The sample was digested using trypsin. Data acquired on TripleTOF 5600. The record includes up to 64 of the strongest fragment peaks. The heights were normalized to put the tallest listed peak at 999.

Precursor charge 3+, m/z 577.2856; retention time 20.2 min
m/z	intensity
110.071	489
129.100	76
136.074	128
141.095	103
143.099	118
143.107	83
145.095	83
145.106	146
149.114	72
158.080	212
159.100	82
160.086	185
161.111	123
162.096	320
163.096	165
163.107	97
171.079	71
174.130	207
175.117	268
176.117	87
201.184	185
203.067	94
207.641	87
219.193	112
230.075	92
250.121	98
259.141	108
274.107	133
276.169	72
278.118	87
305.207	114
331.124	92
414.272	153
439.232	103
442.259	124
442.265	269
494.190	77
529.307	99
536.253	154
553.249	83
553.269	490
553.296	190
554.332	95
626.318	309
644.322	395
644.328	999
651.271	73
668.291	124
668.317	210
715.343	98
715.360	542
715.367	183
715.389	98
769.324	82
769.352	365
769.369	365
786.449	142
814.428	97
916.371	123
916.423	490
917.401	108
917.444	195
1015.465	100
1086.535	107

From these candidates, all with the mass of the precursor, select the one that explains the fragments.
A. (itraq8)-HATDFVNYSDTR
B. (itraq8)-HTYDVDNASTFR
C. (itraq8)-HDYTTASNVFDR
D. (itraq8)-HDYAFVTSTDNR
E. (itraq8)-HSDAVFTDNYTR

Best fit: E

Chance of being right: 0.99
Annotated peaks:
mz,ion
175.12,y1
276.17,y2
439.23,y3
553.27,y4
668.29,y5
769.35,y6
916.42,y7
1015.47,y8
1086.54,y9
442.27,b1
529.31,b2
644.33,b3
715.37,b4
814.43,b5
259.14,y2-NH3
536.25,y4-NH3
651.27,y5-NH3
626.32,b3-H2O
769.37,b11-H2O^2
414.27,a1
203.07,internal SD
230.08,internal DN
331.12,internal TDN
494.19,internal TDNY
110.07,imm. H
136.07,imm. Y